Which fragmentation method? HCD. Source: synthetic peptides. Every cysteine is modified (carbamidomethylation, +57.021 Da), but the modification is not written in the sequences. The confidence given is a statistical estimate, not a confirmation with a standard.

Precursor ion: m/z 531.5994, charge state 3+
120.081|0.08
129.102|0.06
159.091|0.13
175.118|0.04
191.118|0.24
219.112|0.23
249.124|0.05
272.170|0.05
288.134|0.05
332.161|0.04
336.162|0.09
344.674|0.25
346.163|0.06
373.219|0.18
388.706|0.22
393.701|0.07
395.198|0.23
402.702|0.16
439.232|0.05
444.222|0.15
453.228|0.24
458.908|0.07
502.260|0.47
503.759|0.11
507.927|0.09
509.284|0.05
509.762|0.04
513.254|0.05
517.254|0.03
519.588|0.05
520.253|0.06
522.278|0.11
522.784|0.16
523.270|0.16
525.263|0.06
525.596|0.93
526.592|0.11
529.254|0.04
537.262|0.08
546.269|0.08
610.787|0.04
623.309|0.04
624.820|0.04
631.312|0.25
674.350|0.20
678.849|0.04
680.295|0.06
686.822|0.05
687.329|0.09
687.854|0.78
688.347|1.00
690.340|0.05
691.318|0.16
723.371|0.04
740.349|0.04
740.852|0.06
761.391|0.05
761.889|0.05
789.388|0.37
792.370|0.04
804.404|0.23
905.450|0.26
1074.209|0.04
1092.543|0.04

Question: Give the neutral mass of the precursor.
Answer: From (m/z − 1.00728) × 3 we get 1591.776 Da.

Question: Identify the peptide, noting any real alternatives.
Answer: LSRSCSLTWETPR
Est. probability: 99%
Next best: nothing close

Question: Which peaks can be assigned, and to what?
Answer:
- 159.091: immonium W
- 175.118: y1
- 272.170: y2
- 288.134: internal-TW
- 336.162: y5-NH3^2+
- 344.674: y5^2+
- 346.163: b6^2+
- 373.219: y3
- 393.701: b7-H2O^2+
- 395.198: y6^2+
- 402.702: b7^2+
- 444.222: b8-H2O^2+
- 453.228: b8^2+
- 502.260: y4
- 525.596: precursor-H2O^3+
- 537.262: b9-H2O^2+
- 546.269: b9^2+
- 610.787: b10^2+
- 691.318: b6
- 740.349: y12^2+
- 740.852: y12^2+ 13C
- 789.388: y6
- 804.404: b7
- 905.450: b8

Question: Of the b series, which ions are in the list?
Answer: b6, b7, b8, b9 and b10.